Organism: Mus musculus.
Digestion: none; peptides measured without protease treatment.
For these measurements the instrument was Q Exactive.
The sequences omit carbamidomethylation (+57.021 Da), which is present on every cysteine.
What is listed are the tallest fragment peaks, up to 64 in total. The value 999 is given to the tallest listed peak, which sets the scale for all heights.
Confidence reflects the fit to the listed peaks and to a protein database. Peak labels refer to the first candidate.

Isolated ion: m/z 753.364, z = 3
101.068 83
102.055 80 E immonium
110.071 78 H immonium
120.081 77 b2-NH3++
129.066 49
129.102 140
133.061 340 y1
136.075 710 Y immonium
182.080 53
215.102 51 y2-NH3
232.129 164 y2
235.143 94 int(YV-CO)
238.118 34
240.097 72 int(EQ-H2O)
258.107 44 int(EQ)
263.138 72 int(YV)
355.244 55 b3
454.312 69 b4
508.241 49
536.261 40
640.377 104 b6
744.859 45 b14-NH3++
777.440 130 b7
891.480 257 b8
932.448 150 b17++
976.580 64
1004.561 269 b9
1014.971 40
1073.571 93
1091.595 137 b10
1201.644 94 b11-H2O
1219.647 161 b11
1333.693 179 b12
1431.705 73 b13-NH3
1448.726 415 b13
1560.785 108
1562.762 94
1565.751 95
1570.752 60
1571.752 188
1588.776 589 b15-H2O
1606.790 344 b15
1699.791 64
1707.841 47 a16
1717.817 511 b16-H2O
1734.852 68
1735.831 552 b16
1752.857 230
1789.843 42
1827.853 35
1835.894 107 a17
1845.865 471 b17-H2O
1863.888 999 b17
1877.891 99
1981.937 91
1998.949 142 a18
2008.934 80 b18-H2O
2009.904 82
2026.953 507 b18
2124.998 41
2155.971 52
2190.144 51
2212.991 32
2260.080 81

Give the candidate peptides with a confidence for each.
RVVVGEHNLSQNDGTEQYVN
Confidence in the match: 99%

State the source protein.
Chymotrypsin-like elastase family member 1 (Cela1, Q91X79), residues 80 to 99.

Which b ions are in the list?
b3, b4, b6, b7, b8, b9, b10, b11, b12, b13, b15, b16, b17 and b18.